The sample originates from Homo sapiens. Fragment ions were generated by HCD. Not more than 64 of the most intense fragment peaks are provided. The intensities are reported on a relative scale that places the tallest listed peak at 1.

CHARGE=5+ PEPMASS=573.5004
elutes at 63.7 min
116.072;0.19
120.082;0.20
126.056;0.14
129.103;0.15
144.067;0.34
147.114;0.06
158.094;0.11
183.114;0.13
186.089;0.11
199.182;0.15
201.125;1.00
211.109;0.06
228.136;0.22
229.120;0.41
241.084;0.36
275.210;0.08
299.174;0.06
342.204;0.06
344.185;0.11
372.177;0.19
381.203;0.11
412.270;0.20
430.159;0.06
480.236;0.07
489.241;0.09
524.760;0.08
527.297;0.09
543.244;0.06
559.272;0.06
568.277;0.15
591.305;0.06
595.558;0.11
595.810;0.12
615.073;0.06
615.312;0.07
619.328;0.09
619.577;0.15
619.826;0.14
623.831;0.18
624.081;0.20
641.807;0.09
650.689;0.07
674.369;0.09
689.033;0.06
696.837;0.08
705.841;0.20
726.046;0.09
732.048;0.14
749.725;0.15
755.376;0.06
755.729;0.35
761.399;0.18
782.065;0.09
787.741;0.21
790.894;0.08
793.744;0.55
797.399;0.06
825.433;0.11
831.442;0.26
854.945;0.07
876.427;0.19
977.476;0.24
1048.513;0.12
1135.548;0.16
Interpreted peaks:
ion	m/z
y(1)	147.114
y(2)	275.210
y(3)	412.270
y(4)	527.297
y(5)	674.369
y(6)	761.399
y(6)++	381.203
y(7)	876.427
y(8)	977.476
y(8)++	489.241
y(9)	1048.513
y(9)++	524.760
y(10)	1135.548
y(10)++	568.277
y(11)++	641.807
y(13)++	705.841
y(14)++	755.376
y(15)++	790.894
y(16)++	854.945
y(18)+++	650.689
y(19)+++	689.033
y(20)+++	732.048
y(21)+++	755.729
y(22)+++	793.744
y(23)+++	831.442
b(1)	144.067
b(3)	372.177
y(1)-H2O	129.103
y(8)-H2O++	480.236
y(10)-H2O++	559.272
y(13)-H2O++	696.837
b(2)-H2O	241.084
a(1)	116.072
a(3)	344.185
internal-NA-CO	158.094
internal-NA	186.089
internal-DL-CO	201.125
internal-LN	228.136
internal-DL	229.120
internal-LNA	299.174
internal-DLL	342.204
internal-NAED	430.159
F immonium	120.082
ID: (ac)-TDLLNAEDIKKAVGAFSATDSFDHKK
Estimated confidence: high
Species: Homo sapiens | Neutral mass: 2862.466 Da